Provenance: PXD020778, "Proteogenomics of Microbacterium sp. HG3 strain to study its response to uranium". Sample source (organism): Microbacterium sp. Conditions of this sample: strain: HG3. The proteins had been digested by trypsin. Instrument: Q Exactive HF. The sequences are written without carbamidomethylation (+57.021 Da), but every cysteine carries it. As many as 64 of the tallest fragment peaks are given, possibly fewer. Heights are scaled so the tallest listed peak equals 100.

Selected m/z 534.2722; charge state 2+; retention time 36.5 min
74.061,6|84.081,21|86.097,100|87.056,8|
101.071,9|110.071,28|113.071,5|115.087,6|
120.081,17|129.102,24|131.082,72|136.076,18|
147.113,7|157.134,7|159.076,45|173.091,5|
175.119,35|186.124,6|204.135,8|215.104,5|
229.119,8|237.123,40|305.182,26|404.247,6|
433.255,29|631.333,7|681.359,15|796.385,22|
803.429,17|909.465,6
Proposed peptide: SALDNYVTGK
Probability: 0.99
Alternative assignments: none close
Modified residues: none; Elemental formula: C46H74N12O17; Theoretical neutral mass: 1066.5295 Da; Explained intensity: 65%; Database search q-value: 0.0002; Order not shown by the fragments: S1-A2, N5-Y6
Interpreted peaks:
mz,ion
147.11,y1+
204.14,y2+
305.18,y3+
404.25,y4+
681.36,y6+
796.39,y7+
909.47,y8+
159.08,b2+
129.10,y1-H2O+
186.12,y2-H2O+
131.08,a2+
229.12,int(LD)
74.06,Imm-T
84.08,Imm-K-NH3
86.10,Imm-L/I
87.06,Imm-N
136.08,Imm-Y